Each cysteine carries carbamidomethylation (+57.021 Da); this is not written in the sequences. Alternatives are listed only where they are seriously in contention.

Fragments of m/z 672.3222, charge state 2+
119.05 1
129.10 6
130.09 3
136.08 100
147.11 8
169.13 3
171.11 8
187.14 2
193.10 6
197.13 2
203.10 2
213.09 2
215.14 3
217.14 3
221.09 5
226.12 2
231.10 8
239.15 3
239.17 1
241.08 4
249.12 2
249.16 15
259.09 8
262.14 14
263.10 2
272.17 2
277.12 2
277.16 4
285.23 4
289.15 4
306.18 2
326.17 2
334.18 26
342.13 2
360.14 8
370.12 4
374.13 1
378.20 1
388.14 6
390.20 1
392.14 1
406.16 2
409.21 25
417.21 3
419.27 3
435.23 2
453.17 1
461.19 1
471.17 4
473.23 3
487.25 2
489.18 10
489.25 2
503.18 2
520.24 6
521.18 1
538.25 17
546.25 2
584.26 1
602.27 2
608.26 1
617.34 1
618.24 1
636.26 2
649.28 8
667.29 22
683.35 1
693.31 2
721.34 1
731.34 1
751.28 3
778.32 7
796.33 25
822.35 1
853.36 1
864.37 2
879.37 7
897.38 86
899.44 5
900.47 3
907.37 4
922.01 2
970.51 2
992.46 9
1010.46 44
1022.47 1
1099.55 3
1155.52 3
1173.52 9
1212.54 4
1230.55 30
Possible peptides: {"LGYLTEEEFDK": "99%"}
Modified residues: none; Precursor error: +0.4 ppm; Cleavages seen: 10 of 10; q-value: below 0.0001; From protein: Fumarase C C-terminal domain-containing protein (g.31437, A0A1B6FWX4); Position in protein: 115-125; Precursor neutral mass: 1342.630 Da
Marked peaks: 147.11 -> y1; 262.14 -> y2; 409.21 -> y3; 538.25 -> y4; 667.29 -> y5; 796.33 -> y6; 897.38 -> y7; 1010.46 -> y8; 1173.52 -> y9; 1230.55 -> y10; 171.11 -> b2; 334.18 -> b3; 129.10 -> y1-H2O; 130.09 -> y1-NH3; 520.24 -> y4-H2O; 649.28 -> y5-H2O; 778.32 -> y6-H2O; 879.37 -> y7-H2O; 992.46 -> y8-H2O; 1155.52 -> y9-H2O; 1212.54 -> y10-H2O; 306.18 -> a3; 187.14 -> internal LT-CO; 193.10 -> internal GY-CO; 197.13 -> internal LT-H2O; 203.10 -> internal TE-CO; 213.09 -> internal TE-H2O; 215.14 -> internal LT; 221.09 -> internal GY; 231.10 -> internal TE; 241.08 -> internal EE-H2O; 249.12 -> internal EF-CO; 249.16 -> internal YL-CO; 259.09 -> internal EE; 263.10 -> internal FD; 277.12 -> internal EF; 277.16 -> internal YL; 342.13 -> internal TEE-H2O; 360.14 -> internal TEE; 374.13 -> internal EFD-H2O; 378.20 -> internal YLT; 392.14 -> internal EFD; 406.16 -> internal EEF; 435.23 -> internal GYLT; 473.23 -> internal LTEE; 489.18 -> internal TEEE; 521.18 -> internal EEFD; 136.08 -> immonium Y

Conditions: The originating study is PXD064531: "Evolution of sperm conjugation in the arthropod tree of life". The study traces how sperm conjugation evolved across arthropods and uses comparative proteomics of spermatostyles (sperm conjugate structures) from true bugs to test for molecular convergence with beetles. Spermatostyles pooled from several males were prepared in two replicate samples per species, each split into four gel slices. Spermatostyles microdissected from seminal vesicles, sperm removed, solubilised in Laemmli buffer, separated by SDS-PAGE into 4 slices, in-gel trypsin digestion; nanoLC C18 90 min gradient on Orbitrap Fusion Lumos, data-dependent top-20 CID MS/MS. The protease used was trypsin. Data were collected on Orbitrap Fusion Lumos.